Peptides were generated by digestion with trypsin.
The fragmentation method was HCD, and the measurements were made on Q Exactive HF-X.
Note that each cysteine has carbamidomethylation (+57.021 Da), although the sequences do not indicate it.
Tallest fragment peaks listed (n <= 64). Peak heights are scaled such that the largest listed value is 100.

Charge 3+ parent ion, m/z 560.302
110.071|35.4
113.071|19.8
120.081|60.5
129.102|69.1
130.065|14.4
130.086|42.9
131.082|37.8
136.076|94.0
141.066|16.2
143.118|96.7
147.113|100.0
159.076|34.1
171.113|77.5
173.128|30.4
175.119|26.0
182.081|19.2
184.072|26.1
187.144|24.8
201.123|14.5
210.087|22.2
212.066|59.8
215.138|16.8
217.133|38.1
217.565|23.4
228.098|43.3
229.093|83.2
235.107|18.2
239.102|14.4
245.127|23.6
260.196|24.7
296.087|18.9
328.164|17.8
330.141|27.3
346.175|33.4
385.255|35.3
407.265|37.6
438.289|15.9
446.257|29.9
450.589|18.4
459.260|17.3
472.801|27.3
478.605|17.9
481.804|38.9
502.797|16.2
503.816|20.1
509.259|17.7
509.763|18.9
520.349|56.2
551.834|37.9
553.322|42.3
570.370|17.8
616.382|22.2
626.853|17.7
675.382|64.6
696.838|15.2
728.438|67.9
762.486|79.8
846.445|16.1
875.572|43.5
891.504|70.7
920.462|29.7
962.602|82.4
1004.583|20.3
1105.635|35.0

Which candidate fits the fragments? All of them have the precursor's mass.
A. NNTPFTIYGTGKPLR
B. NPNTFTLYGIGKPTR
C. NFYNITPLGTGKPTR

Best fit: A

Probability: 0.99
Fragment ions: 120.081 imm(F), 136.076 imm(Y), 175.119 y1, 212.066 b2-NH3, 229.093 b2, 328.164 internal TPF-H2O, 330.141 b3, 346.175 internal TPF, 385.255 y3, 446.257 y8²⁺, 450.589 y12³⁺, 459.260 internal PFTI, 502.797 y9²⁺, 553.322 y10²⁺, 570.370 y5, 626.853 y11²⁺, 675.382 y12²⁺, 728.438 y7, 891.504 y8, 1004.583 y9, 1105.635 y10